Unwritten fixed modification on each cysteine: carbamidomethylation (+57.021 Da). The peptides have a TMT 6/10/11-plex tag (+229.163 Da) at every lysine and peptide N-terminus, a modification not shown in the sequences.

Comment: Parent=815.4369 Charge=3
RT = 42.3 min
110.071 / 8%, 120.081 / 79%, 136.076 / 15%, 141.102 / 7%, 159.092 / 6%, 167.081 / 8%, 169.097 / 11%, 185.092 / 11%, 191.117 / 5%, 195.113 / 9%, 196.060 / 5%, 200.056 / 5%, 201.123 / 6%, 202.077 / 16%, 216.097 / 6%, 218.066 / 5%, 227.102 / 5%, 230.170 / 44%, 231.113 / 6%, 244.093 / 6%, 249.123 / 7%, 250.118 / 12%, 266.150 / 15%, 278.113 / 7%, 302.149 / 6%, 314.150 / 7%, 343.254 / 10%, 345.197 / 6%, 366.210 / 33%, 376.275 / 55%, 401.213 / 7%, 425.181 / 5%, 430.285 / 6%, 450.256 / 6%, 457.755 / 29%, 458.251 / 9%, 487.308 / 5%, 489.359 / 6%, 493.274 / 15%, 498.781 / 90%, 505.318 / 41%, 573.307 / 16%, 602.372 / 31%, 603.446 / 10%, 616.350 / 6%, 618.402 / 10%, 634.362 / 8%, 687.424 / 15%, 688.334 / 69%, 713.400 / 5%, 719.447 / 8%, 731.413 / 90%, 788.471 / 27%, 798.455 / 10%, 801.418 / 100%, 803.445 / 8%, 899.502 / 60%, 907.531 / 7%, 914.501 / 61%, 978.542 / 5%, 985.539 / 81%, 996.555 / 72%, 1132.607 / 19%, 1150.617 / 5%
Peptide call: DIDDILAFTTNPPAPEEK
Probability correct: 0.99
Chemical formula: C104[13C]8H176N22[15N]2O36
Precursor mass error: +0.0 ppm
Matched intensity: 75%
Order not shown by the fragments: I2-D3, T9-N11, P13-A14
Assigned peaks: 120.081 (immonium F); 141.102 (int PA-CO); 169.097 (int PA); 195.113 (int PP); 216.097 (int TN); 227.102 (int PE); 230.170 (intact tag); 231.113 (int FT-H2O); 249.123 (int FT); 266.150 (int PPA); 345.197 (b1); 366.210 (y4++); 376.275 (y1); 430.285 (a2); 450.256 (y6++); 487.308 (y2-H2O); 498.781 (y7++); 505.318 (y2); 573.307 (b3); 616.350 (y3-H2O); 634.362 (y3); 688.334 (b4); 713.400 (y4-H2O); 731.413 (y4); 801.418 (b5); 899.502 (y6); 914.501 (b6); 978.542 (y7-H2O); 985.539 (b7); 996.555 (y7); 1132.607 (b8)

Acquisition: The sample was sourced from Chryseobacterium sp. P567. Recorded for this sample: strain: WX1; material: cells; time: 24 h; medium: doxycycline degradation medium. Protease used: trypsin. Instrument: Orbitrap Exploris 480, HCD.